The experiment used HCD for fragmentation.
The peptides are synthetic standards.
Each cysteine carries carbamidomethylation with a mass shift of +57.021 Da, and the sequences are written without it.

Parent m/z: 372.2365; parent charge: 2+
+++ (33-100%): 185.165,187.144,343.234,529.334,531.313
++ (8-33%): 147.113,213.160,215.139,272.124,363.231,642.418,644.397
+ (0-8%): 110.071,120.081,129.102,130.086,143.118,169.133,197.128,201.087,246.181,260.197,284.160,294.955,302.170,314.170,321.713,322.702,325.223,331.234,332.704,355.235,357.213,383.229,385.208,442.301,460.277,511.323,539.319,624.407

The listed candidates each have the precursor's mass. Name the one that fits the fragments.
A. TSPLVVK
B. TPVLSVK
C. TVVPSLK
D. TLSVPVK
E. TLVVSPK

The answer is D, TLSVPVK. Totals of matched b and y ions: 4 for A, 4 for B, 4 for C, 9 for D and 5 for E.

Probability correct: 99%
What each peak is: y1-H2O = 129.102; y1-NH3 = 130.086; y1 = 147.113; a2 = 187.144; b2-H2O = 197.128; b2 = 215.139; y2 = 246.181; b3-H2O = 284.160; b3 = 302.170; y6(2+) = 321.713; y3-H2O = 325.223; y3 = 343.234; p-H2O(2+) = 363.231; b4-H2O = 383.229; y4 = 442.301; y5-H2O = 511.323; y5 = 529.334; y6-H2O = 624.407; y6 = 642.418
Probably co-isolated: VLAEIAK, charge 2, m/z 372.24; its peaks: b2 = 213.160; y3 = 331.234; y4 = 460.277; y5 = 531.313; y6 = 644.397